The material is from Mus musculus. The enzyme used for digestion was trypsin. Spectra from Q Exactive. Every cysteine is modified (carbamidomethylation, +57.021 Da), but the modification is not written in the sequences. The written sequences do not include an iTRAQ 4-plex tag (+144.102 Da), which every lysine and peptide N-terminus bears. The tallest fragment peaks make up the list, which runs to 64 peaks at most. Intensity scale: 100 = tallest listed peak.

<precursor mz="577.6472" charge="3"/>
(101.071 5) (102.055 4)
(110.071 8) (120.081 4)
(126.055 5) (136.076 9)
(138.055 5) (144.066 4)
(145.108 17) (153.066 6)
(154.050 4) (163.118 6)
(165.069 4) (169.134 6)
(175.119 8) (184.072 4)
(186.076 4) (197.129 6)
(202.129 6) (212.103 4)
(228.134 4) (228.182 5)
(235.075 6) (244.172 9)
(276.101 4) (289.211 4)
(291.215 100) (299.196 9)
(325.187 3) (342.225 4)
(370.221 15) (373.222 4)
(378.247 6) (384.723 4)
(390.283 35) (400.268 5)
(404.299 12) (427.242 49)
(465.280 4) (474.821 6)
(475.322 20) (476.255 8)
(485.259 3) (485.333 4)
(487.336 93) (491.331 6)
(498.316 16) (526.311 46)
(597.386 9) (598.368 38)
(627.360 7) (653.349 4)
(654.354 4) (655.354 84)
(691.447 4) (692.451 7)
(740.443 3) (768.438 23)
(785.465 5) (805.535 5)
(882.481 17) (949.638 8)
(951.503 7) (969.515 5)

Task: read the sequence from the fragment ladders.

Charge 3+ and m/z 577.6472 put the neutral mass of the precursor at 1729.920 Da.

y series, reading in from the C-terminus, initial value water plus a proton (19.018):
y1 291.215: +272.197 = K(+144.10)
y2 390.283: +99.068 = V
y3 487.336: +97.053 = P
From the last y ion to the intact peptide (MH+): 1243.59 = a stretch of undetermined residues

In the b series, reading runs from the N-terminus and begins at a proton (1.007):
b1 202.129: +201.122 = G with the terminal +144.10
b3 370.221: +168.092 = a gap that fits A + P (order open)
b4 427.242: +57.021 = G
b5 526.311: +99.069 = V
b6 655.354: +129.043 = E
b7 768.438: +113.084 = L/I
b8 882.481: +114.043 = N
b9 969.515: +87.034 = S

The complement of y 487.336 lies 275.08 from b 969.515: a gap that fits M(+15.99) + Q (order open)

Partial sequence: G<gap 168.092>GVELNS<gap 275.08>PVK. I and L are not distinguished.

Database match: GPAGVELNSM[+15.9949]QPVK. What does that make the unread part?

The gap of 168.092 is PA, calculated 168.090.
The gap of 275.08 is M[+15.9949]Q, calculated 275.094.
The peptide's calculated mass is 1729.928 Da.

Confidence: 99%
Assigned peaks:
| m/z | ion |
|---|---|
| 291.215 | y_1+ |
| 390.283 | y_2+ |
| 487.336 | y_3+ |
| 244.172 | y_3++ |
| 202.129 | b_1+ |
| 370.221 | b_3+ |
| 427.242 | b_4+ |
| 526.311 | b_5+ |
| 655.354 | b_6+ |
| 768.438 | b_7+ |
| 882.481 | b_8+ |
| 969.515 | b_9+ |
| 597.386 | y_4-H2O+ |
| 598.368 | y_4-NH3+ |
| 785.465 | y_6-CH4SO+ |
| 951.503 | b_9-H2O+ |
| 342.225 | a_3+ |
| 498.316 | a_5+ |
| 627.360 | a_6+ |
| 740.443 | a_7+ |
| 169.134 | internal PV-CO |
| 197.129 | internal PV |
| 228.134 | internal LN |
| 235.075 | internal SM[+15.9949] |
| 276.101 | internal M[+15.9949]Q |
| 325.187 | internal QPV |
| 101.071 | Q immonium |
| 102.055 | E immonium |
| 145.108 | whole tag |